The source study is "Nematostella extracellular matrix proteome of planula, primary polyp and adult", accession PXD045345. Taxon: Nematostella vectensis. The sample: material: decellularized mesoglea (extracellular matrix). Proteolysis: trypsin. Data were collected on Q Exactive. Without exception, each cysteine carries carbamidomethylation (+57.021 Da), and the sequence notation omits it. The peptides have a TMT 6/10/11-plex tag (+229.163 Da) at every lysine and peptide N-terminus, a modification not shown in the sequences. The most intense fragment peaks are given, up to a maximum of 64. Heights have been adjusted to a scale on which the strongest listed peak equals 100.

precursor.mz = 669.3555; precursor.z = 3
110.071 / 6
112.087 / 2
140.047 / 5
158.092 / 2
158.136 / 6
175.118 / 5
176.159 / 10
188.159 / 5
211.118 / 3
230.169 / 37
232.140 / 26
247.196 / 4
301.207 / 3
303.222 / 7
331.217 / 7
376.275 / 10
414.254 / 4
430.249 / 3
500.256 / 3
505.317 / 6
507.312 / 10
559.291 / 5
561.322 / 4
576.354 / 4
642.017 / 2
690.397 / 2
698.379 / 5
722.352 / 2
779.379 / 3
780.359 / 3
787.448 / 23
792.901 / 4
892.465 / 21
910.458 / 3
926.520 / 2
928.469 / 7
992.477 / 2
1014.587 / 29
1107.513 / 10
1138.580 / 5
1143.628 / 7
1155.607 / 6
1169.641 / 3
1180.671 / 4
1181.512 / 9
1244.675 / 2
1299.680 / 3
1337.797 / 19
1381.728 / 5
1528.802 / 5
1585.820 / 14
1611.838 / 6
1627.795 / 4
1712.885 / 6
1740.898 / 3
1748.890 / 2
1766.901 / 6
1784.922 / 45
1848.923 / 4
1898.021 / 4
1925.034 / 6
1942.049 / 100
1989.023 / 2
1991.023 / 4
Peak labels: 376.275 is y1; 505.317 is y2; 576.354 is y3; 690.397 is y4; 787.448 is y5; 1014.587 is y7; 1143.628 is y8; 1244.675 is y9; 1381.728 is y10; 1528.802 is y11; 331.217 is b1; 926.520 is y6-NH3; 1611.838 is y12-CH4SO; 414.254 is b2-CH4SO; 561.322 is b3-CH4SO; 698.379 is b4-CH4SO; 928.469 is b6-CH4SO; 1155.607 is b8-CH4SO; 303.222 is a1; 110.071 is immonium H; 112.087 is immonium R-NH3; 230.169 is whole tag
Interpretation: TM(ox)FHTEARPNAEK (prob. 99%)
Mass error: -0.5 ppm
Protein: VWFA domain-containing protein (NEMVEDRAFT_v1g207953, A7S7E3)
Residues whose order the peaks leave open: A7-R8